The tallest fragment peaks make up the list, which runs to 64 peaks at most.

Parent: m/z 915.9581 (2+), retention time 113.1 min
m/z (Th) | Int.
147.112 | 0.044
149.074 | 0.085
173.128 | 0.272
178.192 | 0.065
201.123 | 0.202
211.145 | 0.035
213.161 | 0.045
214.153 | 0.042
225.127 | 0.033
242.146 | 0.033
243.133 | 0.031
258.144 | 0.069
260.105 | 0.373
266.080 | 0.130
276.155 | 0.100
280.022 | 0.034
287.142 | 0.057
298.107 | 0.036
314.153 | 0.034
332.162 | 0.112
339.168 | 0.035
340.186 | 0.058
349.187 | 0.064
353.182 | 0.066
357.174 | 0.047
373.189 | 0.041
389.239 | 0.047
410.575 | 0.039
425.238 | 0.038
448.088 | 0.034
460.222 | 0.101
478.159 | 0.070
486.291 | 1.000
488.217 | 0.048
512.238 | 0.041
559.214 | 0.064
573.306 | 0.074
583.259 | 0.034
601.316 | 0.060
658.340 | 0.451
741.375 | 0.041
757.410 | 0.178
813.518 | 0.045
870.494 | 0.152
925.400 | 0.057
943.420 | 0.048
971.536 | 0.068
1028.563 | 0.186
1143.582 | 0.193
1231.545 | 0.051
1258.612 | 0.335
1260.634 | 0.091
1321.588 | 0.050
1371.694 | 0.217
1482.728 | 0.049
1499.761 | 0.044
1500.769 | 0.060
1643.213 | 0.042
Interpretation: SLMQLDDGTLVGDPLEK - 99%
Modifications: none
Formula: C78H131N19O29S
Share of listed intensity explained: 78%
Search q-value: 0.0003
Protein's organism: Homo sapiens
Termini: one end was not made by the enzyme
Stretches of unproven order: S1-L2
Assignments: 147.112 = y1+, 173.128 = a2+, 201.123 = b2+, 211.145 = int. PL, 213.161 = int. LV, 243.133 = int. LE, 258.144 = y2-H2O+, 260.105 = int. MQ, 276.155 = y2+, 314.153 = b3-H2O+, 332.162 = b3+, 340.186 = int. PLE, 357.174 = int. QLD, 373.189 = int. LMQ, 389.239 = y3+, 460.222 = b4+, 486.291 = y4+, 488.217 = int. MQLD, 573.306 = b5+, 601.316 = y5+, 658.340 = y6+, 741.375 = y14-H2O++, 757.410 = y7+, 870.494 = y8+, 943.420 = b9-H2O+, 971.536 = y9+, 1028.563 = y10+, 1143.582 = y11+, 1258.612 = y12+, 1371.694 = y13+, 1482.728 = y14-NH3+, 1499.761 = y14+, 1500.769 = y14+ isotope

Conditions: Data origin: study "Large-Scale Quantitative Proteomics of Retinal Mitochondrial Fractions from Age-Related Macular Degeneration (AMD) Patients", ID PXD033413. Taxon: Homo sapiens. Sample details: material: retinal pigment epithelium, organelle-enriched fraction; clinical group: early AMD (Minnesota Grading System stage 2). Protease for the digest: trypsin. Instrument for these spectra: Orbitrap Fusion Lumos.